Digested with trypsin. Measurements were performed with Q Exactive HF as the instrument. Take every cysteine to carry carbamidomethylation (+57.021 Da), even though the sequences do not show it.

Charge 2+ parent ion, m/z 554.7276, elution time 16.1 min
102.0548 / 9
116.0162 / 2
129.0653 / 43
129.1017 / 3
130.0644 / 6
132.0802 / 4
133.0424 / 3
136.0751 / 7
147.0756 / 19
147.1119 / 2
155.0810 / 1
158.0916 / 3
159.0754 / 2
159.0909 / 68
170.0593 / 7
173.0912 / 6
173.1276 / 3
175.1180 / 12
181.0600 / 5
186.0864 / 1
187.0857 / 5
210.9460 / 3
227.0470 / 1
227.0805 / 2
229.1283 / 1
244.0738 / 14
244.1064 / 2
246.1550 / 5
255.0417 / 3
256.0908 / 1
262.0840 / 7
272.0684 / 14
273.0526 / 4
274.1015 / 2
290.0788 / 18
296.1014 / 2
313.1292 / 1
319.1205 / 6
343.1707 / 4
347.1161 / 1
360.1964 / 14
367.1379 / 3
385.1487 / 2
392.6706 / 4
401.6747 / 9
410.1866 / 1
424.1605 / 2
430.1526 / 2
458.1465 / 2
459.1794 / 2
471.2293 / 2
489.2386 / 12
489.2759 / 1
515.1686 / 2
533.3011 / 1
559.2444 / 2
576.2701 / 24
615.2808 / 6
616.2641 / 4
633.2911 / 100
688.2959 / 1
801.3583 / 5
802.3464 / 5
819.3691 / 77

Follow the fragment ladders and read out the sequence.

Precursor m/z = 554.7276, charge = 2+, neutral mass = 1107.441 Da.

We read the y series from the C-terminus, starting from water plus a proton (19.018):
y1 175.1180: +156.1002 = R
y2 246.1550: +71.0370 = A
y3 360.1964: +114.0414 = N
y4 489.2386: +129.0422 = E
y5 576.2701: +87.0315 = S
y6 633.2911: +57.0210 = G
y7 819.3691: +186.0780 = W
From the final y ion to the whole peptide (MH+): 289.08 = possibly C(+57.02) + E (order not shown)

Partial sequence: (289.08 Da)WGSENAR.

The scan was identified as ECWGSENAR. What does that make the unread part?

289.08 = EC[Carbamidomethyl] (calculated 289.073)
Peptide mass: 1107.440 Da (calculated).

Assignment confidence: secure, 99%
Matched peaks:
y1 +R	175.1180
y2 +A	246.1550
y3 +N	360.1964
y4 +E	489.2386
y5 +S	576.2701
y6 +G	633.2911
y7 +W	819.3691
y7 2+	410.1866
b2 +EC	290.0788
y1-NH3	158.0916
y2-NH3	229.1283
y3-NH3	343.1707
y4-H2O	471.2293
y5-NH3	559.2444
y6-H2O	615.2808
y6-NH3	616.2641
y7-H2O	801.3583
y7-NH3	802.3464
y7-NH3 2+	401.6747
b2-H2O	272.0684
b3-H2O	458.1465
b4-H2O	515.1686
a1	102.0548
a2	262.0840
NA internal	186.0864
WG internal	244.1064
GSE-H2O internal	256.0908
GSE internal	274.1015
CW-CO internal	319.1205
CW internal	347.1161
imm C(cam)	133.0424
imm W	159.0909